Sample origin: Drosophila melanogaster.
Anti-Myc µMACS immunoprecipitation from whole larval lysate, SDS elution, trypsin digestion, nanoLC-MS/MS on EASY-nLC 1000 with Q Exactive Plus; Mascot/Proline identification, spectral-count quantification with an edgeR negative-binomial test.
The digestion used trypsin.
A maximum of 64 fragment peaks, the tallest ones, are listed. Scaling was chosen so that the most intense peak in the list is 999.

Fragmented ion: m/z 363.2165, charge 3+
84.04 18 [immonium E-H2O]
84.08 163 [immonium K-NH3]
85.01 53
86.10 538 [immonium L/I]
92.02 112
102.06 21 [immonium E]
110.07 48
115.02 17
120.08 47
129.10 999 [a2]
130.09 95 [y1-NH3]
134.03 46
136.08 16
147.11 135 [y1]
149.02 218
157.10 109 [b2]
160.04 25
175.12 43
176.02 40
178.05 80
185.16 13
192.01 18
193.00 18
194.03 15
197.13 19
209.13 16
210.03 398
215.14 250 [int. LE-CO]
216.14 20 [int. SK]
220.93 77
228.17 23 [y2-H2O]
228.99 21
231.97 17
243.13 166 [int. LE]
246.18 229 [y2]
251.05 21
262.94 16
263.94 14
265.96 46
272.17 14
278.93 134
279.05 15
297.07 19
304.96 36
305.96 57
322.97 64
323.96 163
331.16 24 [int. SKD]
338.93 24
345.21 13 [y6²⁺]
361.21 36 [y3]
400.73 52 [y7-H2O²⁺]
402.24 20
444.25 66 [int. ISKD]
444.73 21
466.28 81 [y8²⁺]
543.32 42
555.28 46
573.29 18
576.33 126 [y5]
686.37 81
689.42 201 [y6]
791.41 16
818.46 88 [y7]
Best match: GVLEISKDVK (confidence 99%)
PTMs: none | Chemical formula: C48H86N12O16 | Monoisotopic mass: 1086.6285 Da | Error: -0.7 ppm | Explained intensity: 61% | Bond coverage: 7 of 9 | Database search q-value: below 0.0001 | Measured neutral mass: 1086.628 Da | Residues whose order the peaks leave open: G1-V2, S6-K7